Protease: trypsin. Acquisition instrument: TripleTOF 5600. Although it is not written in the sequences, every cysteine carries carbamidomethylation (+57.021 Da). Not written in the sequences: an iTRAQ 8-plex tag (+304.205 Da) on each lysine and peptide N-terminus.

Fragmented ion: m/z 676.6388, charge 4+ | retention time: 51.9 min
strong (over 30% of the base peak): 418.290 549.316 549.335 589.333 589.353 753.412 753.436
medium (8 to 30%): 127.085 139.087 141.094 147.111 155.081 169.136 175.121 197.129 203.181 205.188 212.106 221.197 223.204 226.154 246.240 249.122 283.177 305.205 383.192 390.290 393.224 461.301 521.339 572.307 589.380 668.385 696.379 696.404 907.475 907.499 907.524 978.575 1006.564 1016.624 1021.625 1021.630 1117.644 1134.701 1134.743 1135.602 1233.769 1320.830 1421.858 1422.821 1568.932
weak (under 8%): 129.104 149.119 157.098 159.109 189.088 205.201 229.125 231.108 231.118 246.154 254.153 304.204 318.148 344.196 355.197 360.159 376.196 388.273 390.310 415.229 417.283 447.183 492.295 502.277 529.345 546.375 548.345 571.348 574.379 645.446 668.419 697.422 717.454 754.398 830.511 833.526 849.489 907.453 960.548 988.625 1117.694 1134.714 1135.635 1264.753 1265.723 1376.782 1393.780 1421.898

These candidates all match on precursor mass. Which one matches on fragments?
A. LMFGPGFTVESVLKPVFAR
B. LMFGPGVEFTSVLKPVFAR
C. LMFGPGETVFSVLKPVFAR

Answer: B
How many b and y ions does each candidate match? 13 for A, 18 for B and 13 for C.

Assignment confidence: 0.99
Peak labels: 175.12 is y1; 229.13 is y2-NH3; 246.15 is y2; 344.20 is int(PVF); 376.20 is y3-NH3; 383.19 is int(PGVE); 393.22 is y3; 418.29 is b1; 492.30 is y4; 521.34 is a2; 549.34 is b2; 589.35 is y5; 668.42 is a3; 696.40 is b3; 753.44 is b4; 849.49 is y12 2+; 907.50 is b6; 978.58 is a7; 1006.56 is b7; 1021.63 is y6; 1117.69 is y7-NH3; 1134.74 is y7; 1135.60 is b8; 1320.83 is y9; 1421.86 is y10; 1568.93 is y11